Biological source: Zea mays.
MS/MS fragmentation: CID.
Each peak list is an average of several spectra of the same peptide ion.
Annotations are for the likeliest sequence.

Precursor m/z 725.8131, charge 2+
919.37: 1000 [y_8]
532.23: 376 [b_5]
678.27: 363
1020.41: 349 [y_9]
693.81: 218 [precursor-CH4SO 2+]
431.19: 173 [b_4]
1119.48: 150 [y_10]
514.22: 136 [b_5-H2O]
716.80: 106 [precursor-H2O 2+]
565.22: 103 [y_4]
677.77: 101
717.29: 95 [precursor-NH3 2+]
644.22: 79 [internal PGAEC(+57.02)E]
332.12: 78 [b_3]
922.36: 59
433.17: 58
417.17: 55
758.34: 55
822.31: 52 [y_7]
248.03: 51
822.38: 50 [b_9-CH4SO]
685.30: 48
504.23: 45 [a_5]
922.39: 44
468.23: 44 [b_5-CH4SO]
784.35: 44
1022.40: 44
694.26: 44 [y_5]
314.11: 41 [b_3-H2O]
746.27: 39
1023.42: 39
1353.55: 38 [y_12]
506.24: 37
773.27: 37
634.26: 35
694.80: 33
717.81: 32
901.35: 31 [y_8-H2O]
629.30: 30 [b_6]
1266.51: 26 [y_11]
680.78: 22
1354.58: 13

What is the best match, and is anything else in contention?
PSM(+15.99)VTPGAEC(+57.02)EEK
Confidence: confident

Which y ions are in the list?
y4, y5, y7, y8, y9, y10, y11 and y12.

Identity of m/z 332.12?
At m/z 332.12: b_3, corresponding to the first 3 residues (PSM), charge 1+.